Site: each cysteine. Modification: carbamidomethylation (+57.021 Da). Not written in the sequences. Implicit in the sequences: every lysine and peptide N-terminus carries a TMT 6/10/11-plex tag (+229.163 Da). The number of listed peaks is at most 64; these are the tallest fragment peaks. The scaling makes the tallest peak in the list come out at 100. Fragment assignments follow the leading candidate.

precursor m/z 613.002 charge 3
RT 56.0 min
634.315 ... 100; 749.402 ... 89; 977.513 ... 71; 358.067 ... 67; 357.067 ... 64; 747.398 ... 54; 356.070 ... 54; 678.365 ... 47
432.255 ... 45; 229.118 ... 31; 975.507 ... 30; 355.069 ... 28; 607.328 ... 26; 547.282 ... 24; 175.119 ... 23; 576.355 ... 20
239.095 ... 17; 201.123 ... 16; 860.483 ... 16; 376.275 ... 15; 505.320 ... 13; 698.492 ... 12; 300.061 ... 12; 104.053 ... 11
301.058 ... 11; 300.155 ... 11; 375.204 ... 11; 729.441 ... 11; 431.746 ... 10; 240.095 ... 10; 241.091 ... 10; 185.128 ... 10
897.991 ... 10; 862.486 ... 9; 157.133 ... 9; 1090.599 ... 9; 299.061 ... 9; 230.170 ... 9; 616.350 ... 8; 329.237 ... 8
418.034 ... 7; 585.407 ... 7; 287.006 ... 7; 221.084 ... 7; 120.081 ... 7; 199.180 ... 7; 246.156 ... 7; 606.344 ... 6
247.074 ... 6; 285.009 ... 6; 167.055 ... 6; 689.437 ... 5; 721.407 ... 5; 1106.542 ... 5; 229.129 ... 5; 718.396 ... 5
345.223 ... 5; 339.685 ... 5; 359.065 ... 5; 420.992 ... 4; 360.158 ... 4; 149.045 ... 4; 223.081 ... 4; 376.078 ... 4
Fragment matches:
634.315,y6
749.402,b5
977.513,b7
747.398,y7
678.365,b4
432.255,y4
229.118,internal LD
975.507,y9
607.328,b3
547.282,y5
175.119,y1
201.123,internal LS
860.483,y8
300.155,internal ALD
185.128,internal AL
862.486,b6
157.133,internal AL-CO
1090.599,b8
230.170,tag ion
329.237,b1
246.156,y2
721.407,a5
229.129,y2-NH3
345.223,y3
Suggested sequence: VYDAALDLLSDSVAR - very high, 99%
Monoisotopic mass: 1835.9832 Da
Matched intensity: 56%
Backbone bonds with an ion: 13 of 14
Precursor neutral mass: 1835.984 Da
Order taken from the database: Y2-D3

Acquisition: The specimen is from Oceanidesulfovibrio marinus. Recorded for this sample: run type: fraction series; strain: CS1; material: cells. Peptides were produced with trypsin as the protease. The spectra come from Q Exactive Plus, and fragmentation was by HCD.